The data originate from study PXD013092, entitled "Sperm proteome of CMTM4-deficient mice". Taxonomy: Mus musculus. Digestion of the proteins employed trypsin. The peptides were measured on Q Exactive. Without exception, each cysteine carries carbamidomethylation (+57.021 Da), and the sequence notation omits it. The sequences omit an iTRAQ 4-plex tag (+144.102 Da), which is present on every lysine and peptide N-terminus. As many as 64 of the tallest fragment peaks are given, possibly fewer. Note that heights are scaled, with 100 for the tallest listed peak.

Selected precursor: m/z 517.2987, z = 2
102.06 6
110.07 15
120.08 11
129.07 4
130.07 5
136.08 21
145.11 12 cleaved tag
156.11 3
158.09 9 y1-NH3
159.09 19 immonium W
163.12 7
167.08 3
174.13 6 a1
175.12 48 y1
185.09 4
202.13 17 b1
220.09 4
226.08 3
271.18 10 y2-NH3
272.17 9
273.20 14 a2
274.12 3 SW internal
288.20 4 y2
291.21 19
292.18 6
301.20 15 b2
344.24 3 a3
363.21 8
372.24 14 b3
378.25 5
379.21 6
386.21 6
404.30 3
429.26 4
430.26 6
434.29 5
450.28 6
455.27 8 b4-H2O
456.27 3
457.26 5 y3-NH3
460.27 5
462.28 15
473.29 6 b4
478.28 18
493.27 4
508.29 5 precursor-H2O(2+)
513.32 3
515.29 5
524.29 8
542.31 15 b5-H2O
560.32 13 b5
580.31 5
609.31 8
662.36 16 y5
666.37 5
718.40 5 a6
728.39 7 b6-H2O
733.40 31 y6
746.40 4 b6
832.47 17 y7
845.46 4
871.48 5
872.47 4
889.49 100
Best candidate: GVATSWLR (prob. 99%)
Chemical formula: C44[13C]3H76N13[15N]O12
Calculated monoisotopic mass: 1032.5838 Da
Mass error: -0.9 ppm
Bond coverage: 7 of 7
Protein's organism: Mus musculus
Order not shown by the fragments: none